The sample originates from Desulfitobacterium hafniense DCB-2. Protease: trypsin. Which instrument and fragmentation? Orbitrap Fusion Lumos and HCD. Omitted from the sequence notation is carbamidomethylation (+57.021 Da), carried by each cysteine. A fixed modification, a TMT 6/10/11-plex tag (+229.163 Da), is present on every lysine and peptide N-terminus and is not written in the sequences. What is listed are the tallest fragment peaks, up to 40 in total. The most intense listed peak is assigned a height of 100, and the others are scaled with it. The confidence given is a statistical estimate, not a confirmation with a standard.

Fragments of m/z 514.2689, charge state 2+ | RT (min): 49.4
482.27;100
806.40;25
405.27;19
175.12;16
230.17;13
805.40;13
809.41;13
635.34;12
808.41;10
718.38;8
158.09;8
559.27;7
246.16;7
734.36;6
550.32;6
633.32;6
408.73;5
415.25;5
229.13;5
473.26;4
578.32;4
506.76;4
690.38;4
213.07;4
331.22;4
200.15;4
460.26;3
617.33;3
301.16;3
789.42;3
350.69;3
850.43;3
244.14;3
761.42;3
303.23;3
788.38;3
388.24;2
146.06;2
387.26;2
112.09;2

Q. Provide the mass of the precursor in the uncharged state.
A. M = (m/z − 1.00728) × 2 = 1026.523 Da.

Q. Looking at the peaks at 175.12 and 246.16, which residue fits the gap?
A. The separation is 71.04, consistent with alanine (A) at residue mass 71.04.

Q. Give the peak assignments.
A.
* 175.12 = y1
* 246.16 = y2
* 331.22 = b1
* 388.24 = b2
* 578.32 = b3
* 635.34 = b4
* 158.09 = y1-NH3
* 229.13 = y2-NH3
* 633.32 = y6-CH4SO
* 617.33 = b4-H2O
* 718.38 = b5-CH4SO
* 789.42 = b6-CH4SO
* 303.23 = a1
* 550.32 = a3
* 482.27 = parent-CH4SO²⁺
* 112.09 = R-NH3 immonium
* 230.17 = tag ion

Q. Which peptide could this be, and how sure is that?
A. TGW(+3.99)GM(+15.99)AR
P(correct): 0.90

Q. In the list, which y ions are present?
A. y1 and y2.

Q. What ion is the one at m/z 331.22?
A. You are looking at b1 at m/z 331.22, which corresponds to the first residue (T), charge 1+.

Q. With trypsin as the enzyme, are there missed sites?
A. No.

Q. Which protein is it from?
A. Putative cell wall binding repeat 2-containing protein (Dhaf_4483, B8FWI6), residues 1078 to 1084.